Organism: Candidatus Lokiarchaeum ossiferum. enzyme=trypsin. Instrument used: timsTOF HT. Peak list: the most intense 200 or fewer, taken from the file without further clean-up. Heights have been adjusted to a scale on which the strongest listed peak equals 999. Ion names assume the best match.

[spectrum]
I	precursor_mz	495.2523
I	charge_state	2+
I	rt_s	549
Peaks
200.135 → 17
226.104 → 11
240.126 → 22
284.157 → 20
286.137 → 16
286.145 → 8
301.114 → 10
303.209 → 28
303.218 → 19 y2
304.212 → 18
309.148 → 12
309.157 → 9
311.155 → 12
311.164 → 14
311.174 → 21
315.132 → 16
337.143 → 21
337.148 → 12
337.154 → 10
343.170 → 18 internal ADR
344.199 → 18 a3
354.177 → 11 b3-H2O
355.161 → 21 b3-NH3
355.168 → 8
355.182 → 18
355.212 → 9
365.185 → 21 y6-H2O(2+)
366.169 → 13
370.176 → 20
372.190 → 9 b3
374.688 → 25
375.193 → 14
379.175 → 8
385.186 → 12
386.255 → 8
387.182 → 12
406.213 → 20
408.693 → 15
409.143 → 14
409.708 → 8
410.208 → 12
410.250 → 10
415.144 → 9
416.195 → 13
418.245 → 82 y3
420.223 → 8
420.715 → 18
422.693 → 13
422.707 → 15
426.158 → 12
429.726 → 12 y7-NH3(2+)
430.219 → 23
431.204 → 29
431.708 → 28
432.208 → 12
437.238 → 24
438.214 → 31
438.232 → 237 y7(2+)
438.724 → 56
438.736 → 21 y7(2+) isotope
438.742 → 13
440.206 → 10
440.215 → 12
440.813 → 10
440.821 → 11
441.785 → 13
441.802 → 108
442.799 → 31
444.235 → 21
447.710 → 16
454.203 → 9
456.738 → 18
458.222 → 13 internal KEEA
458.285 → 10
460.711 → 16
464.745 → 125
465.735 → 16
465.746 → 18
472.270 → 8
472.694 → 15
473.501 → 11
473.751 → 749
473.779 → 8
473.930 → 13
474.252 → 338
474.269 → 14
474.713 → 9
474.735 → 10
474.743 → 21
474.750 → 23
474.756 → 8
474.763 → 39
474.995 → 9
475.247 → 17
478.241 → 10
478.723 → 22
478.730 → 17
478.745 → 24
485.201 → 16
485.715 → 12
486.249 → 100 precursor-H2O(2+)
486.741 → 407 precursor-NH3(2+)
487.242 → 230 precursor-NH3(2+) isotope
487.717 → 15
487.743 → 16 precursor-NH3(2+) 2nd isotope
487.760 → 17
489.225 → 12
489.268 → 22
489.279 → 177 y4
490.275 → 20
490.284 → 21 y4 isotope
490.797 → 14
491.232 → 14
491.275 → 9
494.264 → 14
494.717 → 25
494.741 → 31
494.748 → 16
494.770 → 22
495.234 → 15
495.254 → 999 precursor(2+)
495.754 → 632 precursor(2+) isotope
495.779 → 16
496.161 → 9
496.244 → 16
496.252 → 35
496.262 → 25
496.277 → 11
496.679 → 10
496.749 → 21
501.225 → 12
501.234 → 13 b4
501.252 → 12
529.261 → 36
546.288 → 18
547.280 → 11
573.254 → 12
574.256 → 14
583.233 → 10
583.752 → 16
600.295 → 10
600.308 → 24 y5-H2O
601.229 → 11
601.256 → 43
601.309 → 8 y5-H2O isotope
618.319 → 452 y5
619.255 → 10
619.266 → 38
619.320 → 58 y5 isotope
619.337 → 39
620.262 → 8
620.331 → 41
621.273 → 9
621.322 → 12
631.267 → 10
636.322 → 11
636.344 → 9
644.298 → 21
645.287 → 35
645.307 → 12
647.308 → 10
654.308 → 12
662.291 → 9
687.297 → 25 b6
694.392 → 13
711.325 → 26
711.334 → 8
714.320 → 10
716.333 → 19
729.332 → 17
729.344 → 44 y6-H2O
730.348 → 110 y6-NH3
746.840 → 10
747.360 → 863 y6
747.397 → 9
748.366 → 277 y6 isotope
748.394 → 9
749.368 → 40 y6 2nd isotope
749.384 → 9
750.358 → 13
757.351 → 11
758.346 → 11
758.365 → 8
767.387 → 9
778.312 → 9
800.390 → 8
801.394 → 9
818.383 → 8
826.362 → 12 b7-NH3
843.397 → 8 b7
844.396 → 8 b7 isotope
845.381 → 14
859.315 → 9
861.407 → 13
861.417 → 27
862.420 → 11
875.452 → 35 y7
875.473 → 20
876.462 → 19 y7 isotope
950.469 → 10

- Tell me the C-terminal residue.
  Lysine, symbol K.

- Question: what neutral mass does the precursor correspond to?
  Result 988.490 Da; calc: (m/z − 1.00728) × 2.

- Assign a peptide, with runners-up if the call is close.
  1. (+43.01)-AKEEADRK [90%]

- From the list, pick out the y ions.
  y2, y3, y4, y5, y6 and y7.

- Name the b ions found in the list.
  b3, b4, b6 and b7.

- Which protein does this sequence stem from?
  Uncharacterized protein (NEF87_005119, A0ABY6HZ82), residues 109 to 116.